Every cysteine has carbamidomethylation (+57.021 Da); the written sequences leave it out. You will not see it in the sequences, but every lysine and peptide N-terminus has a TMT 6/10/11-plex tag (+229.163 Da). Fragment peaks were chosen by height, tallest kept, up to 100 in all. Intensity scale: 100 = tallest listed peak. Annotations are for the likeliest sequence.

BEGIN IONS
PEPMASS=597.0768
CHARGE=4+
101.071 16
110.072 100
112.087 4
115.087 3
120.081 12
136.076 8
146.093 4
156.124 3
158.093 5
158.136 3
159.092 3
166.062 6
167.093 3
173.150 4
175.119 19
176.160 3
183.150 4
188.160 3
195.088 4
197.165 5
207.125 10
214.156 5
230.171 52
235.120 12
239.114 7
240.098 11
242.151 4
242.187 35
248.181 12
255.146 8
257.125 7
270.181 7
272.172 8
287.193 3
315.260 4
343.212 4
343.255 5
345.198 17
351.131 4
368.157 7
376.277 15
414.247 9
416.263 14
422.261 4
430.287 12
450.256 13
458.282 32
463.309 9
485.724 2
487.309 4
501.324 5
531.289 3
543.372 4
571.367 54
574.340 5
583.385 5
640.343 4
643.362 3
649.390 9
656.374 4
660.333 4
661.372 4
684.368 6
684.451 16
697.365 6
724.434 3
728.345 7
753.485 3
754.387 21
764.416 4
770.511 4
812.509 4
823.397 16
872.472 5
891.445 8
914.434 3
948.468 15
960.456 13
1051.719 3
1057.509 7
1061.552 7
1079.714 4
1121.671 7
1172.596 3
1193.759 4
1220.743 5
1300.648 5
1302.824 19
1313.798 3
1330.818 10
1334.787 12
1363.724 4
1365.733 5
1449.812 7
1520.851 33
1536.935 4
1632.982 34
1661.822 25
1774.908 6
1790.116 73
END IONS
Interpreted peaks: 175.119: y1, 272.172: y2, 343.212: y3, 414.247: y4, 640.343: y6, 697.365: y7, 754.387: y8, 891.445: y9, 948.468: y10, 1061.552: y11, 345.198: b1, 458.282: b2, 571.367: b3, 684.451: b4, 812.509: b5, 158.093: y1-NH3, 255.146: y2-NH3, 1300.648: y13-NH3, 430.287: a2, 543.372: a3, 101.071: imm(Q), 110.072: imm(H), 112.087: imm(R-NH3), 230.171: tag ion
Candidate: DILLQQQQQLGHGGPEAAPR
Confidence: high
Modifications: only the fixed ones | Error: +0.7 ppm | Explained intensity: 40% | From protein: Interferon regulatory factor 2-binding protein 2 (IRF2BP2, Q7Z5L9) | Taxon: Homo sapiens | Residues the ladder does not order: P15-E16

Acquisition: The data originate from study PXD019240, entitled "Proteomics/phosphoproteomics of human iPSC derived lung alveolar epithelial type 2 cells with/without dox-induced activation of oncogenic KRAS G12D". The sample was obtained from Homo sapiens. Sample conditions: strain: iPSC line with NKX2-1 GFP and SFTPC tdTomato reporters; material: iPSC-derived alveolar epithelial type 2 cells; genotype: doxycycline-inducible KRAS G12D in AAVS1; extract: whole proteome; tmt mix: doxycycline vs vehicle. The enzyme used for digestion was trypsin. The instrument in this experiment was Q Exactive HF-X. The software merged each recognised isotope cluster into one peak at charge 1.